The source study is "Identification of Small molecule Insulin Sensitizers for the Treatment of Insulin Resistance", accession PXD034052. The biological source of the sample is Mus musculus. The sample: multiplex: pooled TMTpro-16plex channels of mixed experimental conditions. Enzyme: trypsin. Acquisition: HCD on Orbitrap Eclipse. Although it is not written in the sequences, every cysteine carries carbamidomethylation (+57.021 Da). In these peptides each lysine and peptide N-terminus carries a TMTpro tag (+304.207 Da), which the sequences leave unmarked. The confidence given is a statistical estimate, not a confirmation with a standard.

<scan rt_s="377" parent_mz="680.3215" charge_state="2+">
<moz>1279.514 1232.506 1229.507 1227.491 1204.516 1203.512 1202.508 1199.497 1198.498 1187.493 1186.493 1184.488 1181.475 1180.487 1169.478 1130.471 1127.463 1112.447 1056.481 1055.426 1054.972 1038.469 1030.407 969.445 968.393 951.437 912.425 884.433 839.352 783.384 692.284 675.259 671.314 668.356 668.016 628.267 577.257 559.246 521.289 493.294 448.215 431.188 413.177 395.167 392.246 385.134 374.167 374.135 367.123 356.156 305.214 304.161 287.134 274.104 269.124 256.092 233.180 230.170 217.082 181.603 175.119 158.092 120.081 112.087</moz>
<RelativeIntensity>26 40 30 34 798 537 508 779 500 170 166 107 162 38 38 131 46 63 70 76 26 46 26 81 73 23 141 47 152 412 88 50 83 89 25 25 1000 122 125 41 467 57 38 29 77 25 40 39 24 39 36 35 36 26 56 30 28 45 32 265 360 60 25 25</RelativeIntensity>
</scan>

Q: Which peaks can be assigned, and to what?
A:
y1 +R	175.119
y2 +E	304.161
y4 +GS	448.215
y5 +E	577.257
y6 +D	692.284
y7 +F	839.352
y8 +E	968.393
b1 +S	392.246
b2 +E	521.289
b3 +F	668.356
b4 +D	783.384
b5 +E	912.425
b6 +G	969.445
b7 +S	1056.481
y1-NH3	158.092
y2-NH3	287.134
y3-NH3	374.167
y4-NH3	431.188
y5-H2O	559.246
y6-NH3	675.259
b6-H2O	951.437
b7-H2O	1038.469
a2	493.294
a5	884.433
p-H2O 2+	671.314
int. SE	217.082
int. EGS-H2O	256.092
int. EGS	274.104
R-NH3 immonium	112.087
F immonium	120.081
tag ion	305.214

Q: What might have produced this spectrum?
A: SEFDEGSER [confident, 99%]

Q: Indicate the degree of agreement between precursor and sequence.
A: The calculated m/z comes out at 680.3210, for an error of +0.7 ppm.

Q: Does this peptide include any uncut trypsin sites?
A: It has none.